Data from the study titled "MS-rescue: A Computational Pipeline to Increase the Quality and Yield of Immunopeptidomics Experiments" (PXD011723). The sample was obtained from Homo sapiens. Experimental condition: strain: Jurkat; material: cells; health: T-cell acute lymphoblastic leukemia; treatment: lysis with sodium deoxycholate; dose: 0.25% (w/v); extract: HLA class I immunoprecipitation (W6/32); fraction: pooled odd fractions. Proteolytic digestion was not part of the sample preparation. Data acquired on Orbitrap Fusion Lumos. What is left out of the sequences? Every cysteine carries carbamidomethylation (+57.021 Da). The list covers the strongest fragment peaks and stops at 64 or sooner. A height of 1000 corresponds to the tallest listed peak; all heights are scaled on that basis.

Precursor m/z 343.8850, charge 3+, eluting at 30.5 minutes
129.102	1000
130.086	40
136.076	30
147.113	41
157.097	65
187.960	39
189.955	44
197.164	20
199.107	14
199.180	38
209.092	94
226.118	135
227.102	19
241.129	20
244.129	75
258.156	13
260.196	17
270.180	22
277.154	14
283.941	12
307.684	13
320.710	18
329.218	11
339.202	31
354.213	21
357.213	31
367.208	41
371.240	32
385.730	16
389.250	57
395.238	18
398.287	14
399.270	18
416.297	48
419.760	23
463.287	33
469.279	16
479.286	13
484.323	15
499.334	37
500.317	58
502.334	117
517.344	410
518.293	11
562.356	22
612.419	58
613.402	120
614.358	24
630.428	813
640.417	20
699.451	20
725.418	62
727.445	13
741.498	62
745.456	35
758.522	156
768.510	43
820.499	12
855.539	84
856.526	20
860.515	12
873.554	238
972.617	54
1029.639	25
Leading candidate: GVDKLTRLK
Reliability: 99%
Mods: none
Precursor error: -1.0 ppm
Intensity explained: 75%
Cleavages seen: 8 of 8
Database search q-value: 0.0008
Observed mass: 1028.633 Da
Identified fragments:
129.102	1000 (a2)
130.086	40 (y1-NH3)
136.076	30 (?)
147.113	41 (y1)
157.097	65 (b2)
187.960	39 (?)
189.955	44 (?)
197.164	20 (?)
199.107	14 (?)
199.180	38 (?)
209.092	94 (?)
226.118	135 (?)
227.102	19 (?)
241.129	20 (?)
244.129	75 (a3)
258.156	13 (internal TR)
260.196	17 (y2)
270.180	22 (?)
277.154	14 (?)
283.941	12 (?)
307.684	13 (?)
320.710	18 (?)
329.218	11 (?)
339.202	31 (?)
354.213	21 (?)
357.213	31 (internal DKL)
367.208	41 (?)
371.240	32 (internal LTR)
385.730	16 (b7 2+)
389.250	57 (?)
395.238	18 (?)
398.287	14 (y3-H2O)
399.270	18 (y3-NH3)
416.297	48 (y3)
419.760	23 (?)
463.287	33 (?)
469.279	16 (?)
479.286	13 (?)
484.323	15 (internal LTRL)
499.334	37 (y4-H2O)
500.317	58 (y4-NH3)
502.334	117 (?)
517.344	410 (y4)
518.293	11 (?)
562.356	22 (?)
612.419	58 (y5-H2O)
613.402	120 (y5-NH3)
614.358	24 (?)
630.428	813 (y5)
640.417	20 (?)
699.451	20 (?)
725.418	62 (?)
727.445	13 (?)
741.498	62 (y6-NH3)
745.456	35 (?)
758.522	156 (y6)
768.510	43 (?)
820.499	12 (?)
855.539	84 (y7-H2O)
856.526	20 (y7-NH3)
860.515	12 (?)
873.554	238 (y7)
972.617	54 (y8)
1029.639	25 (p)